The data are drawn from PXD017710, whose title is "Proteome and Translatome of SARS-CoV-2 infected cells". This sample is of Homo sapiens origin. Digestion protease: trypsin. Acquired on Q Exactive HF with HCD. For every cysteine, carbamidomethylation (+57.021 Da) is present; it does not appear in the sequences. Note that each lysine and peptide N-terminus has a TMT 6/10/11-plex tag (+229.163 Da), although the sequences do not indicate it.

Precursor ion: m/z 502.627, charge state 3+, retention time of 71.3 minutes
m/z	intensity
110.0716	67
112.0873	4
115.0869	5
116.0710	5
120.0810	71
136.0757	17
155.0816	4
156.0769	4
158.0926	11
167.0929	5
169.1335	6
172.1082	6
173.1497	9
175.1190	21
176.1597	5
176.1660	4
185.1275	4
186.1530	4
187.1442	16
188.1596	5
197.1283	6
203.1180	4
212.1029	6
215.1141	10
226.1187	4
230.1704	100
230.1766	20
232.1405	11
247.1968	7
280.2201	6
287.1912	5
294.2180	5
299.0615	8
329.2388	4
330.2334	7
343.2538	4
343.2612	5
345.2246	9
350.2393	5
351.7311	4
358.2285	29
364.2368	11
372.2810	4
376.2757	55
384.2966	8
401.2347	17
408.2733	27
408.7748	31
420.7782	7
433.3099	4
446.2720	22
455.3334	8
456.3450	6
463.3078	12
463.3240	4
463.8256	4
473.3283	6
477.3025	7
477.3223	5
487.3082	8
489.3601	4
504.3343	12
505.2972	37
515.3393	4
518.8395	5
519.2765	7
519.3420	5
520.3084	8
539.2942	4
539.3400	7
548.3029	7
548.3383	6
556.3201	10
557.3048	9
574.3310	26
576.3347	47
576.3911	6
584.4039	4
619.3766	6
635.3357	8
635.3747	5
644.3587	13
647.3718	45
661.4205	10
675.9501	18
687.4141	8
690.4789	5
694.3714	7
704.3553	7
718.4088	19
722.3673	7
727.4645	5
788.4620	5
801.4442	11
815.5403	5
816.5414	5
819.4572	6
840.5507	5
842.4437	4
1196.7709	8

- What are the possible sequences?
  QFAAATIQTIGR 0.99

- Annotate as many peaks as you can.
  112.0873 (immonium R-NH3), 120.0810 (immonium F), 158.0926 (y1-NH3), 175.1190 (y1), 215.1141 (y2-NH3), 230.1704 (cleaved tag), 232.1405 (y2), 330.2334 (a1), 345.2246 (y3), 358.2285 (b1), 446.2720 (y4), 477.3025 (a2), 505.2972 (b2), 548.3383 (a3), 556.3201 (y5-H2O), 557.3048 (y5-NH3), 574.3310 (y5), 576.3347 (b3), 619.3766 (a4), 647.3718 (b4), 687.4141 (y6), 718.4088 (b5), 788.4620 (y7), 801.4442 (b6-H2O), 819.4572 (b6)

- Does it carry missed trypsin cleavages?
  There are none.

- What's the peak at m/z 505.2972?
  The ion observed at m/z 505.2972 is b2. It represents the first 2 residues (QF), charge 1+.